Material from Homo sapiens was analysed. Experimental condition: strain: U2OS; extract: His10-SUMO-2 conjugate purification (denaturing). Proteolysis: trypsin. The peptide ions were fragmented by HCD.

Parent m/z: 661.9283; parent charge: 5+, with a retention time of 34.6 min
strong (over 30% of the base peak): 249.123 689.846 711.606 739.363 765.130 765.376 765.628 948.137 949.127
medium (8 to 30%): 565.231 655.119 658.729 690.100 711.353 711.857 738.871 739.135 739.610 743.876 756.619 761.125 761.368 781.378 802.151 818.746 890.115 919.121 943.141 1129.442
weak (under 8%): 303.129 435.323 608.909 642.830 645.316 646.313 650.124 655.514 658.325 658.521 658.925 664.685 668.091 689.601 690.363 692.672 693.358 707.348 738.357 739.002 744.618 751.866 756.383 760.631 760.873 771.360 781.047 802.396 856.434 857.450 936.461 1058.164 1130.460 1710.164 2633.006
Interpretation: TFSQSSTLIQHQRIHNGLKPHEC(cam)NQC(cam)GK
Chance of being right: 90%
PTMs: carbamidomethylation on C23 and carbamidomethylation on C26 | Theoretical neutral mass: 3304.5942 Da | Intensity explained: 21% | Bonds covered: 11 of 27 | Protein: Zinc finger protein 16 (ZNF16, P17020) | Protein positions: 553-580 | Taxon: Homo sapiens | Observed mass: 3304.605 Da
What each peak is: y24+++ at 948.14, b2 at 249.12, y20+++ at 818.75, y9 at 1129.44, y9++ at 565.23, y23+++ at 919.12, y19+++ isotope at 781.38, y22+++ at 890.12, y21+++ at 856.43, prec-NH3^5 at 658.52, y17+++ at 692.67, y19+++ at 781.05, y13++ at 771.36, y18+++ at 738.36, prec-H2O^5 at 658.33